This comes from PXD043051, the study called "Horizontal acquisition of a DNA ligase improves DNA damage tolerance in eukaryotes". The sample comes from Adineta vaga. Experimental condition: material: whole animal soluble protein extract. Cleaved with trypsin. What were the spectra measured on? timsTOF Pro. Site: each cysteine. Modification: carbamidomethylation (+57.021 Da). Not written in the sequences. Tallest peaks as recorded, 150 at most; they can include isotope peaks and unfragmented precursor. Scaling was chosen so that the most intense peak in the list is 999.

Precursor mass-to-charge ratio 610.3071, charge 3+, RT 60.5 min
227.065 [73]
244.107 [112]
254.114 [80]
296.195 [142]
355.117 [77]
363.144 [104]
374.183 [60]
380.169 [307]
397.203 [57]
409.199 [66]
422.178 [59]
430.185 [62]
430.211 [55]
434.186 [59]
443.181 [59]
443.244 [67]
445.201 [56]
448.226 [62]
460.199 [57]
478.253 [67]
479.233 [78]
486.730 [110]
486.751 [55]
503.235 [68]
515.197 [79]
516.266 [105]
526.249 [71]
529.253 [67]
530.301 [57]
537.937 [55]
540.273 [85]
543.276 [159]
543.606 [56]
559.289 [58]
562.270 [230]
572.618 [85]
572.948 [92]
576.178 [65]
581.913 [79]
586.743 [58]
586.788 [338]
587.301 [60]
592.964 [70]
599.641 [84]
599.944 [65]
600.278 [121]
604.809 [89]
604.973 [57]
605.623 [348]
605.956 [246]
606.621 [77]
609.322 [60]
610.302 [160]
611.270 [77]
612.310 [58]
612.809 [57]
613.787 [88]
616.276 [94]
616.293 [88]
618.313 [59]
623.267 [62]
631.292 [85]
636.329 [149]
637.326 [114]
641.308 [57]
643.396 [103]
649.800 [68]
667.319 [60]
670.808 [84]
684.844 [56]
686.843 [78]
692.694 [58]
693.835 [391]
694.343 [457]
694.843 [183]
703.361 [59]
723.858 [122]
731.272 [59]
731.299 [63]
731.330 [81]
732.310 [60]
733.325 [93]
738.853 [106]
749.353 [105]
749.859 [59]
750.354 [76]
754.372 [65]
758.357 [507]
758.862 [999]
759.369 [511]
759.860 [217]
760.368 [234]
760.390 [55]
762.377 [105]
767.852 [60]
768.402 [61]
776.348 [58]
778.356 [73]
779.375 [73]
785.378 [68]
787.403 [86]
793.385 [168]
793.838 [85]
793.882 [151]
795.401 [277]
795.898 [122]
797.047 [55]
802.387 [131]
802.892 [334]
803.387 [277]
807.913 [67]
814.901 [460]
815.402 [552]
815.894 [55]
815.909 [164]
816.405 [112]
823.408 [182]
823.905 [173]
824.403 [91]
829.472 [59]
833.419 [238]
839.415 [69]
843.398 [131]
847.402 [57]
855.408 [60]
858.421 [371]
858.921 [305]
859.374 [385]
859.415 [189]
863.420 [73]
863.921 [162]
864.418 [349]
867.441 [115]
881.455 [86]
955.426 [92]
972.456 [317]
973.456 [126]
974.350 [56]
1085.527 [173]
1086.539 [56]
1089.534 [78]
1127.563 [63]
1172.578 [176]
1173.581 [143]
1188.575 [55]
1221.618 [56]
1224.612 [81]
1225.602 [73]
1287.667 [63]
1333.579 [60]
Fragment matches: no assignments
Best candidate: no peptide assigned